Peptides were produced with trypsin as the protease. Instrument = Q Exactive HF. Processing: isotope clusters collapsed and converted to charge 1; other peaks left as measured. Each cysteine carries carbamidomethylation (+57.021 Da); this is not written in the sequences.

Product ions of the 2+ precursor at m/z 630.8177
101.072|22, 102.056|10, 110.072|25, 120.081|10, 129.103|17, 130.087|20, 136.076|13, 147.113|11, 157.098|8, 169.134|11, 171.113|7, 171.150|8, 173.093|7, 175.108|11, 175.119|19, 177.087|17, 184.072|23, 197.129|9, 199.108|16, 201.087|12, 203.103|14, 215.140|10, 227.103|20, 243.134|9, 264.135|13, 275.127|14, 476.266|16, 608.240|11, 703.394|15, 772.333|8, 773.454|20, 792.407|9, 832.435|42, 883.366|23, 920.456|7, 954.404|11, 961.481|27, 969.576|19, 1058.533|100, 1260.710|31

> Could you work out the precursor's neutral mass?
1259.621 Da; that is (m/z − 1.00728) times 2.

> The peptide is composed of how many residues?
11 amino acid residues.

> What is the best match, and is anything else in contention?
1) TTPEENLAMVR: 99%

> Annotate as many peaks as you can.
102.056 = E immonium, 175.108 = a2, 175.119 = y1, 203.103 = b2, 476.266 = y4, 703.394 = y6, 832.435 = y7, 961.481 = y8, 1058.533 = y9

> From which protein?
Citramalate synthase (leuA2, A0ABY3YXQ7), residues 127 to 137.

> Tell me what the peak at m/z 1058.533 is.
For m/z 1058.533, the assignment is y9: the last 9 residues (PEENLAMVR), charge 1+.

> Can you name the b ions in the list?
b2.